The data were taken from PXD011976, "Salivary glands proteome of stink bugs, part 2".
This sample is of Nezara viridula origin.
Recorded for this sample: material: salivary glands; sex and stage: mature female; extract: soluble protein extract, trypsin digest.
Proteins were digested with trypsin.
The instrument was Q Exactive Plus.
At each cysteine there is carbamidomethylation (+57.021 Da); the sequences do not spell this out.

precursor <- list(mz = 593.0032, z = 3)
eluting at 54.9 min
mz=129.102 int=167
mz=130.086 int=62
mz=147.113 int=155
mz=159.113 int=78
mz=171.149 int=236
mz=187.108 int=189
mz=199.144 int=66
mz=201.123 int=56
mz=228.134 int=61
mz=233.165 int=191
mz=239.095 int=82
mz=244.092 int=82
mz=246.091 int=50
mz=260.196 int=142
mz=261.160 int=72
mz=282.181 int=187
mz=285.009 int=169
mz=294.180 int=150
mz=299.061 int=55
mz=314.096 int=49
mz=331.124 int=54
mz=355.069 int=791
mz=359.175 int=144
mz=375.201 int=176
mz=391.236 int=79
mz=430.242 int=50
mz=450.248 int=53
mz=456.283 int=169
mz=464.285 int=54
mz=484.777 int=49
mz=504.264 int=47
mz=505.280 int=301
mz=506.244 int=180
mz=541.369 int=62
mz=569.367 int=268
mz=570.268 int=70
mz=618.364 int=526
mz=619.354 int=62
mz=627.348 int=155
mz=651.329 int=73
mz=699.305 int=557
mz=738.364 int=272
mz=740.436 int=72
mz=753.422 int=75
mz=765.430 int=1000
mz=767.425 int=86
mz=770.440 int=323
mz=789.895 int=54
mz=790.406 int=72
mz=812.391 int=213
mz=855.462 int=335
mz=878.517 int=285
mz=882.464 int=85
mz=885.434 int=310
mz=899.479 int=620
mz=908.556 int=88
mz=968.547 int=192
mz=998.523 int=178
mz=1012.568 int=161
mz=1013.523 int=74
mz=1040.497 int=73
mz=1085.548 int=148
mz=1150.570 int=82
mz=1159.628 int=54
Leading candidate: KLDVLSNELFINMLK - high
Molecular formula: C81H137N19O23S | Theoretical neutral mass: 1775.9855 Da | Taxon: Nezara viridula | Neutral mass: 1775.988 Da | Stretches of unproven order: K1-V4, S6-N7
Ion assignments: 765.430 = y6 | 899.479 = b8 | 618.364 = y5 | 770.440 = b7 | 505.280 = y4 | 878.517 = y7 | 569.367 = b5 | 506.244 = internal FINM | 375.201 = internal FIN | 456.283 = b4 | 129.102 = y1-H2O | 1012.568 = b9 | 147.113 = y1 | 359.175 = internal INM | 260.196 = y2 | 882.464 = b8-NH3 | 391.236 = y3 | 753.422 = b7-NH3 | 130.086 = y1-NH3 | 541.369 = a5 | 1159.628 = b10 | 331.124 = internal SNE | 450.248 = b8^2+
Further peaks fit a co-eluting peptide: RPSDNELLDLYGLFK (3+, m/z 593.98): 294.180 = y2 | 464.285 = y4 | 627.348 = y5 | 699.305 = b6 | 740.436 = y6 | 812.391 = b7 | 855.462 = y7 | 968.547 = y8 | 1040.497 = b9